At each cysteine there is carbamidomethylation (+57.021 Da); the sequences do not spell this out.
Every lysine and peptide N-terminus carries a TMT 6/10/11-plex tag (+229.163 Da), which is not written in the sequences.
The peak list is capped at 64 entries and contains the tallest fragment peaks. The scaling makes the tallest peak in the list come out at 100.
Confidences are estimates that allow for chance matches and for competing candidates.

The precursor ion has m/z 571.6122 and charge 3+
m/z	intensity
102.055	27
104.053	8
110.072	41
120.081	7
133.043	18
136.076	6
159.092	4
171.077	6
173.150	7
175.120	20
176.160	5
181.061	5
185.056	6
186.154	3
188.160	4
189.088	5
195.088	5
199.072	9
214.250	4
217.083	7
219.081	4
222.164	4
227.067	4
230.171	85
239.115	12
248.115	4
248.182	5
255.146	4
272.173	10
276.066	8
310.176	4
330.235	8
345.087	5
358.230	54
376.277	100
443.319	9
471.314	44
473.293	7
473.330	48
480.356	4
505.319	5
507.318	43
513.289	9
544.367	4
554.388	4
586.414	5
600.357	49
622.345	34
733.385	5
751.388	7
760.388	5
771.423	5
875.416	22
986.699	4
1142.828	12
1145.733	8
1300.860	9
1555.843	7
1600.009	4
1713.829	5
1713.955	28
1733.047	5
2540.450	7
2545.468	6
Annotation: 376.277 -> y1 | 507.318 -> y2 | 622.345 -> y3 | 751.388 -> y4 | 358.230 -> b1 | 471.314 -> b2 | 600.357 -> b3 | 760.388 -> b4 | 875.416 -> b5 | 330.235 -> a1 | 443.319 -> a2 | 189.088 -> int(SE-28) | 199.072 -> int(SE-18) | 217.083 -> int(SE) | 276.066 -> int(CD) | 102.055 -> immonium E | 104.053 -> immonium M | 133.043 -> immonium C(cam) | 230.171 -> tag ion
Best match: QIECDSEDMK
ID confidence: high
Other contenders: none close
Monoisotopic mass: 1711.8163 Da
Intensity explained: 60%
Source protein: THO complex subunit 1 (THOC1, Q96FV9)

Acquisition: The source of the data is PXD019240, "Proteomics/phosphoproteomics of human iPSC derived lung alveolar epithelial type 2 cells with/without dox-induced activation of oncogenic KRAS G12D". Sample organism: Homo sapiens. Recorded for this sample: strain: iPSC line with NKX2-1 GFP and SFTPC tdTomato reporters; material: iPSC-derived alveolar epithelial type 2 cells; genotype: doxycycline-inducible KRAS G12D in AAVS1; extract: whole proteome; tmt mix: doxycycline vs vehicle. The peptides come from proteins digested with trypsin. For these measurements the instrument was Q Exactive HF-X. Fragments with a clear isotope pattern were recalculated as singly charged ions.